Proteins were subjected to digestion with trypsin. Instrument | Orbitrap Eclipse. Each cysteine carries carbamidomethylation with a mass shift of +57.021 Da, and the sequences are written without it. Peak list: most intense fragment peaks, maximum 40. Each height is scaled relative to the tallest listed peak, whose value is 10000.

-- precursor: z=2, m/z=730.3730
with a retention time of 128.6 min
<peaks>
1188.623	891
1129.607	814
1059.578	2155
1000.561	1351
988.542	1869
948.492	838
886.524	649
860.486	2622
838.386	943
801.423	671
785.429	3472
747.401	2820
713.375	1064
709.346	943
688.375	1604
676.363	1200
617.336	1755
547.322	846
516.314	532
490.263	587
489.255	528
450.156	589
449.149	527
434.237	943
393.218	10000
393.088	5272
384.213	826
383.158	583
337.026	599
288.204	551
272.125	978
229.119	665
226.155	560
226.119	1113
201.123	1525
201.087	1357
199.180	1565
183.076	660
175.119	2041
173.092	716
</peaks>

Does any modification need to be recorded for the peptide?
Negative.

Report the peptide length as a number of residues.
14 residues long.

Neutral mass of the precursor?
1458.731 Da, where the mass equals 2 times (m/z − 1.00728).

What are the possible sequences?
EAAEAQLAELATSR
Reliability: 0.99

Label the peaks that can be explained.
747.401 y(7), 860.486 y(8), 1059.578 y(10), 175.119 y(1), 988.542 y(9), 201.087 b(2), 676.363 y(6), 272.125 b(3), 434.237 y(4), 1188.623 y(11), 547.322 y(5), 173.092 a(2), 183.076 b(2)-H2O, 383.158 b(4)-H2O

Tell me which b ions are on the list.
b2 and b3.

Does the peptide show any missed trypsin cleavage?
No.

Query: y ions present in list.
y1, y4, y5, y6, y7, y8, y9, y10 and y11.

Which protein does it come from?
Uncharacterized protein Rv1148c (Rv1148c, P9WM55), residues 151 to 164; the same sequence is also encoded elsewhere (other genes: 1).